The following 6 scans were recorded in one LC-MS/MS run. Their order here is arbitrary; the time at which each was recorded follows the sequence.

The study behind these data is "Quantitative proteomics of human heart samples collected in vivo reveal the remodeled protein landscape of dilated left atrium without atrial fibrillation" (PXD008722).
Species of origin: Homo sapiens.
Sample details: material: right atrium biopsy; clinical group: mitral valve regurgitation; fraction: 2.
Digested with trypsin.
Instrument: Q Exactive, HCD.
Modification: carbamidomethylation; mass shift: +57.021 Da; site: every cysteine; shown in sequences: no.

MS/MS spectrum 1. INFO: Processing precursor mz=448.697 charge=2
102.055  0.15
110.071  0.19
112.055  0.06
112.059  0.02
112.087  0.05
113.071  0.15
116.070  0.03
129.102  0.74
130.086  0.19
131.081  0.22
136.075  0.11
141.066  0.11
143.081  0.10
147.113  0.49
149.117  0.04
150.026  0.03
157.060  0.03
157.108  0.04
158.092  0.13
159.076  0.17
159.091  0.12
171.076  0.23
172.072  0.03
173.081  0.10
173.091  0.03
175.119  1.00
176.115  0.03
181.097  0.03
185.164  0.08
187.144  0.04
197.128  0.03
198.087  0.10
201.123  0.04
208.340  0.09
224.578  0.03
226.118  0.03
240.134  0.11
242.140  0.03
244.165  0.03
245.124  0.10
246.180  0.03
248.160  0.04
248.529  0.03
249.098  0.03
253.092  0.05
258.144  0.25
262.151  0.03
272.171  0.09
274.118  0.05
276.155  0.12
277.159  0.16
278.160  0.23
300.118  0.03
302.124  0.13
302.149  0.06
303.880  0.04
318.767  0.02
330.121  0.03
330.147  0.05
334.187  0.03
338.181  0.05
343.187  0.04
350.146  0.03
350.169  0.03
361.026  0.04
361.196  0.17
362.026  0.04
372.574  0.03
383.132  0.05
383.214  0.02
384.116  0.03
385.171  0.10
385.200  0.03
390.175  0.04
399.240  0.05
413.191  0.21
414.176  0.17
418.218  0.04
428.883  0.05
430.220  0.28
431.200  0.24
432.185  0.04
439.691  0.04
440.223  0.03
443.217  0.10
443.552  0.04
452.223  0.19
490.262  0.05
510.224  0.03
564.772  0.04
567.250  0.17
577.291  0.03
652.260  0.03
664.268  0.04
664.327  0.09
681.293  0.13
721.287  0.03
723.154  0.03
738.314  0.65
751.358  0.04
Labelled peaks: 175.119 y1 +R; 338.181 y2 +Y; 452.223 y3 +N; 567.250 y4 +D; 681.293 y5 +N; 738.314 y6 +G; 159.076 b2 +GT; 157.108 y1-H2O; 158.092 y1-NH3; 664.268 y5-NH3; 721.287 y6-NH3; 141.066 b2-H2O; 198.087 b3-H2O; 131.081 a2; 439.691 parent-H2O++; 112.087 imm(R-NH3); 136.075 imm(Y)
Proposed sequence: GTGNDNYR
Est. probability: 99%
Elution time: 1.3 minutes

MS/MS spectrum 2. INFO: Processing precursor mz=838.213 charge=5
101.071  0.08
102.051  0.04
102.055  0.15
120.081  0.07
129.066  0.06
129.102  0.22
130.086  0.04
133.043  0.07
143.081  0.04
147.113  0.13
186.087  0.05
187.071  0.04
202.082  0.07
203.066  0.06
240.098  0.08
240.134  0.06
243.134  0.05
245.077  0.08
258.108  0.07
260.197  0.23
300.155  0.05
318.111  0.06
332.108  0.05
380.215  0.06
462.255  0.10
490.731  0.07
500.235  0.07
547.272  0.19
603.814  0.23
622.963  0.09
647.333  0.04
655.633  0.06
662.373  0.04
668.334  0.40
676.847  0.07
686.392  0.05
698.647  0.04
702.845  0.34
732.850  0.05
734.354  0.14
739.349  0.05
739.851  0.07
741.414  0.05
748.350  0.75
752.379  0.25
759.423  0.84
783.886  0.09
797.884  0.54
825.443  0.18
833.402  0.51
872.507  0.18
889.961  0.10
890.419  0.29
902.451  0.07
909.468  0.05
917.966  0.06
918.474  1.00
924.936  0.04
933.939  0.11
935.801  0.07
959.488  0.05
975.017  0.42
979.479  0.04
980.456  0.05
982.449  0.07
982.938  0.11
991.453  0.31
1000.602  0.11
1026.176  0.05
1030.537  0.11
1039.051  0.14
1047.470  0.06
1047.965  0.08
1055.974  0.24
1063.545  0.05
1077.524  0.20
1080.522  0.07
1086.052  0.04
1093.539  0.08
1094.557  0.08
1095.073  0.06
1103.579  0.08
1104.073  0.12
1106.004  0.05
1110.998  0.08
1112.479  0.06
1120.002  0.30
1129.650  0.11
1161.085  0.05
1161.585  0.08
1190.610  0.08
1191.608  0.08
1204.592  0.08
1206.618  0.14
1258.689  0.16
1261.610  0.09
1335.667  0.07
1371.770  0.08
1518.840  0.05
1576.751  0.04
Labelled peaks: 147.113 y1 +K; 260.197 y2 +L; 462.255 y4 +SD; 662.373 y6 +SI; 759.423 y7 +P; 380.215 y7++; 872.507 y8 +I; 1000.602 y9 +K; 1129.650 y10 +E; 1258.689 y11 +E; 1371.770 y12 +L; 686.392 y12++; 1518.840 y13 +F; 825.443 y14++ +M; 889.961 y15++ +E; 918.474 y16++ +G; 975.017 y17++ +L; 1039.051 y18++ +Q; 1161.085 y20++ +DE; 1204.592 y21++ +S; 1261.610 y22++ +N; 143.081 b2 +AA; 980.456 b9; 490.731 b9++; 1093.539 b10 +L; 547.272 b10++; 1206.618 b11 +I; 603.814 b11++; 1335.667 b12 +E; 668.334 b12++; 748.350 b13++ +C; 797.884 b14++ +V; 833.402 b15++ +A; 890.419 b16++ +N; 933.939 b17++ +S; 622.963 b17+++; 991.453 b18++ +D; 1055.974 b19++ +E; 1120.002 b20++ +Q; 129.102 y1-H2O; 130.086 y1-NH3; 741.414 y7-H2O; 909.468 y16-H2O++; 1030.537 y18-NH3++; 1094.557 y19-H2O++; 739.349 b13-H2O++; 1576.751 b14-H2O; 924.936 b17-H2O++; 982.449 b18-H2O++; 982.938 b18-NH3++; 1047.470 b19-NH3++; 1110.998 b20-H2O++; 186.087 int(AN); 187.071 int(GE); 202.082 int(NS); 203.066 int(SD); 240.098 int(QE-H2O); 243.134 int(EL); 245.077 int(DE); 258.108 int(QE); 300.155 int(LGE); 318.111 int(GEM); 332.108 int(SDE); 500.235 int(PSISD); 101.071 imm(Q); 102.055 imm(E); 120.081 imm(F); 133.043 imm(C(cam)); 739.851 b13-H2O++ 13C; 1047.965 b19-NH3++ 13C; 1161.585 y20++ 13C
Proposed sequence: AAATDHRQELIECVANSDEQLGEMFLEEKIPSISDLK
Est. probability: 99%
Elution time: 56.4 minutes

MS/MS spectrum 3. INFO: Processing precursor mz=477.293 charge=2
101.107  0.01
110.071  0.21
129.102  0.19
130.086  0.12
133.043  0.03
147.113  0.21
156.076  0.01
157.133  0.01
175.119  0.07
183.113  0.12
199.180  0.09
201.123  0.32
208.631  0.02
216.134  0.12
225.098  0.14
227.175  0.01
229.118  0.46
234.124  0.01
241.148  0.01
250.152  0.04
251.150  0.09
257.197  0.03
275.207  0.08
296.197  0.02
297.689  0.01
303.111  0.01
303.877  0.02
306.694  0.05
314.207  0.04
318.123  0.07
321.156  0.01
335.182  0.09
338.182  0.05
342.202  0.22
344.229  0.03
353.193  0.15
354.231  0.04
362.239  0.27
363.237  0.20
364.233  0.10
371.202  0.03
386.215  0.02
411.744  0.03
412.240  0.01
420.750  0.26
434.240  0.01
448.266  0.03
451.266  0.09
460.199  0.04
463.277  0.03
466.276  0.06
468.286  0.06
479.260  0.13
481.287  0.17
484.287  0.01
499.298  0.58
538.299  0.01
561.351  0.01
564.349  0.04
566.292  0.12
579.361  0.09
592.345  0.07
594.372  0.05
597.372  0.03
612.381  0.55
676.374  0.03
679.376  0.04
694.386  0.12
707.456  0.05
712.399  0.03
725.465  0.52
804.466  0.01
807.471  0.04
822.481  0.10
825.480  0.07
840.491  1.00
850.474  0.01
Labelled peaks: 147.113 y1 +K; 275.207 y2 +K; 362.239 y3 +S; 499.298 y4 +H; 250.152 y4++; 612.381 y5 +I; 306.694 y5++; 725.465 y6 +I; 363.237 y6++; 840.491 y7 +D; 420.750 y7++; 229.118 b2 +ID; 342.202 b3 +I; 592.345 b5 +IH; 679.376 b6 +S; 807.471 b7 +K; 129.102 y1-H2O; 130.086 y1-NH3; 257.197 y2-H2O; 344.229 y3-H2O; 481.287 y4-H2O; 241.148 y4-H2O++; 594.372 y5-H2O; 297.689 y5-H2O++; 707.456 y6-H2O; 354.231 y6-H2O++; 822.481 y7-H2O; 411.744 y7-H2O++; 412.240 y7-NH3++; 201.123 a2; 314.207 a3; 564.349 a5; 468.286 parent-H2O++; 199.180 int(II-CO); 216.134 int(SK); 225.098 int(HS); 227.175 int(II); 251.150 int(IH); 335.182 int(HSK-H2O); 338.182 int(IHS); 353.193 int(HSK); 364.233 int(IIH); 451.266 int(IIHS); 466.276 int(IHSK); 479.260 int(DIIH); 101.107 imm(K); 110.071 imm(H)
Proposed sequence: IDIIHSKK
Est. probability: 99%
Elution time: 11.2 minutes

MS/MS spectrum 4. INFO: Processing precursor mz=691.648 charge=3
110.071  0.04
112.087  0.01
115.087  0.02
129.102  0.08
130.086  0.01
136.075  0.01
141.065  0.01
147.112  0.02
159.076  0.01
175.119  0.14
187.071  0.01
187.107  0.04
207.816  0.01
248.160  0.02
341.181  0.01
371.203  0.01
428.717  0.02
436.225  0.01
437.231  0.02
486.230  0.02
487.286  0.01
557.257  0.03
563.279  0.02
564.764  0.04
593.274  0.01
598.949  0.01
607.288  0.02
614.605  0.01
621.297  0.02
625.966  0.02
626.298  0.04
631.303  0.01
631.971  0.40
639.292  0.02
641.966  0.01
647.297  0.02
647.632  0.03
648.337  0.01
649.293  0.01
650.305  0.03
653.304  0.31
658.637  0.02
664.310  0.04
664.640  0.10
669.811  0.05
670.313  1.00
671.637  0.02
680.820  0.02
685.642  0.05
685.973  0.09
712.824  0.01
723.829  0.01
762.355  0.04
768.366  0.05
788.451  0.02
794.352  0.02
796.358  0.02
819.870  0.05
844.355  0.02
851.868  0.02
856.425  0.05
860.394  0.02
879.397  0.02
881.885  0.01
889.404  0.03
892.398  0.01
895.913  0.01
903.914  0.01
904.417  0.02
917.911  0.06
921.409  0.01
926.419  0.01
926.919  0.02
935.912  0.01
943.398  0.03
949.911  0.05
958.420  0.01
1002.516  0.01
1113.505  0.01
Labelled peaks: 175.119 y1 +R; 563.279 y5; 437.231 y8++ +PGR; 639.292 y11++ +M(ox)PC; 712.824 y12++ +F; 794.352 y13++ +Y; 851.868 y14++ +D; 653.304 y16+++ +VR; 371.203 b3 +DVR; 486.230 b4 +D; 649.293 b5 +Y; 796.358 b6 +F; 943.398 b7 +M(ox); 949.911 b16++; 856.425 y8-NH3; 428.717 y8-NH3++; 1113.505 y10-NH3; 557.257 y10-NH3++; 607.288 y11-CH4SO++; 680.820 y12-CH4SO++; 762.355 y13-CH4SO++; 819.870 y14-CH4SO++; 921.409 y15-NH3++; 879.397 b7-CH4SO; 844.355 b14-NH3++; 187.107 a2; 621.297 a5; 768.366 a6; 670.313 parent-CH4SO+++; 685.642 parent-H2O+++; 685.973 parent-NH3+++; 110.071 imm(H); 112.087 imm(R-NH3); 136.075 imm(Y)
Proposed sequence: DVRDYFM(ox)PCPGRGHGHR
Est. probability: 99%
Elution time: 22.8 minutes

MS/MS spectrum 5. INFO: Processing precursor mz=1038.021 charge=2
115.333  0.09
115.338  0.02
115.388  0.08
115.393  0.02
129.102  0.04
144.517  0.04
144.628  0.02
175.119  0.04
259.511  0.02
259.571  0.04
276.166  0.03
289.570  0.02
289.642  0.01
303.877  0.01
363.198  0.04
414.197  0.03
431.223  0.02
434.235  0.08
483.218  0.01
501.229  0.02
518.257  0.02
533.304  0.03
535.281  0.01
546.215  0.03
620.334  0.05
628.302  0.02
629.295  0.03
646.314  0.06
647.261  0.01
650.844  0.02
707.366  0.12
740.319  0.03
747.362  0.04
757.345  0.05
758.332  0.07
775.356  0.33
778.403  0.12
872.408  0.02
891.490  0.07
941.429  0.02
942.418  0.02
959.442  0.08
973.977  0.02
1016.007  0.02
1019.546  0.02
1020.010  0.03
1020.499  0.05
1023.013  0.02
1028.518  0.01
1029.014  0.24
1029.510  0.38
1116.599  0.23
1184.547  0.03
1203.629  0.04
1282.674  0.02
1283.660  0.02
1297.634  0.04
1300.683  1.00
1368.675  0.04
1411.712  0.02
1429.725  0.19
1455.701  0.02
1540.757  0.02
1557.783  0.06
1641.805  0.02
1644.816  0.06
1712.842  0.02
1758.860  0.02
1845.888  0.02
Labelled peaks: 175.119 y1 +R; 276.166 y2 +T; 363.198 y3 +S; 434.235 y4 +A; 533.304 y5 +V; 620.334 y6 +S; 707.366 y7 +S; 778.403 y8 +A; 891.490 y9 +L; 1019.546 y10 +Q; 1116.599 y11 +P; 1203.629 y12 +S; 1300.683 y13 +P; 650.844 y13++; 1429.725 y14 +E; 1557.783 y15 +Q; 1644.816 y16 +S; 1758.860 y17 +N; 1845.888 y18 +S; 973.977 y19++ +T; 431.223 b4; 518.257 b5 +S; 646.314 b6 +Q; 775.356 b7 +E; 872.408 b8 +P; 959.442 b9 +S; 1184.547 b11 +PQ; 1297.634 b12 +L; 1368.675 b13 +A; 1455.701 b14 +S; 1641.805 b16 +SV; 1712.842 b17 +A; 1282.674 y13-H2O; 1283.660 y13-NH3; 1411.712 y14-H2O; 1540.757 y15-NH3; 414.197 b4-NH3; 501.229 b5-NH3; 628.302 b6-H2O; 757.345 b7-H2O; 758.332 b7-NH3; 941.429 b9-H2O; 942.418 b9-NH3; 747.362 a7; 1029.014 parent-H2O++; 1029.510 parent-NH3++
Proposed sequence: KTSNSQEPSPQLASSVASTR
Est. probability: 99%
Elution time: 24.5 minutes

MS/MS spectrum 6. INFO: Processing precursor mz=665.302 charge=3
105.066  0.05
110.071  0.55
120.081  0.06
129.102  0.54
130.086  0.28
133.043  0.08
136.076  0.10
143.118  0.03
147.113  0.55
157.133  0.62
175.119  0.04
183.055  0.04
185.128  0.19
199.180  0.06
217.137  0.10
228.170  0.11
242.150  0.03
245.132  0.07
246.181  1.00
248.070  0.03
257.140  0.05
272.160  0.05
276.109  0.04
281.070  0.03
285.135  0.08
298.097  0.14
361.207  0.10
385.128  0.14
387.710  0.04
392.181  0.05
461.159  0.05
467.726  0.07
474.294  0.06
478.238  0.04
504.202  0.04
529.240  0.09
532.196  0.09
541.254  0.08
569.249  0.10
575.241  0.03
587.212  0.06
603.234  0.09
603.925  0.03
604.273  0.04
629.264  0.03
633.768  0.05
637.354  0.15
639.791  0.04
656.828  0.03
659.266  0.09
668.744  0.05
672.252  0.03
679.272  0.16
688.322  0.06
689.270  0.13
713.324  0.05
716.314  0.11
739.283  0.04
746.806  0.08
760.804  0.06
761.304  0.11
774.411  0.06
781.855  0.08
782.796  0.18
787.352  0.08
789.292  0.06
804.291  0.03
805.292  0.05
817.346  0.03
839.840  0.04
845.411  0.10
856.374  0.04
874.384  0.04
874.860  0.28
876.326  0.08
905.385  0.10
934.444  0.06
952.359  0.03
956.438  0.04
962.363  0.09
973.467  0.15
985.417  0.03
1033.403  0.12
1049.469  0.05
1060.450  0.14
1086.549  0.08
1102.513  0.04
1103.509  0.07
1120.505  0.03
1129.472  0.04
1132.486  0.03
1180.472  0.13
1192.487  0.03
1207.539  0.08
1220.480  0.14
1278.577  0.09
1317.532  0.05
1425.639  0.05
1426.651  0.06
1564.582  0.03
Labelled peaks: 147.113 y1 +K; 246.181 y2 +V; 361.207 y3 +D; 474.294 y4 +I; 637.354 y5 +Y; 774.411 y6 +H; 387.710 y6++; 934.444 y7 +C; 467.726 y7++; 1049.469 y8 +D; 1120.505 y9 +A; 1207.539 y10 +S; 604.273 y10++; 1278.577 y11 +A; 639.791 y11++; 1425.639 y12 +F; 713.324 y12++; 781.855 y13++ +H; 905.385 y15++ +SC; 603.925 y15+++; 185.128 b2 +AI; 272.160 b3 +S; 569.249 b5 +CH; 716.314 b6 +F; 787.352 b7 +A; 874.384 b8 +S; 1060.450 b10 +AD; 1220.480 b11 +C; 679.272 b12++ +H; 760.804 b13++ +Y; 817.346 b14++ +I; 874.860 b15++ +D; 129.102 y1-H2O; 130.086 y1-NH3; 228.170 y2-H2O; 856.374 b8-H2O; 157.133 a2; 541.254 a5; 688.322 a6; 1192.487 a11; 248.070 int(SC); 257.140 int(HF-CO); 285.135 int(HF); 298.097 int(CH); 385.128 int(SCH); 392.181 int(YID); 461.159 int(CHY); 529.240 int(HYID); 532.196 int(SCHF); 110.071 imm(H); 120.081 imm(F); 133.043 imm(C(cam)); 136.076 imm(Y); 761.304 b13++ 13C; 1426.651 y12 13C
Proposed sequence: AISCHFASADCHYIDVK
Est. probability: 99%
Elution time: 31.8 minutes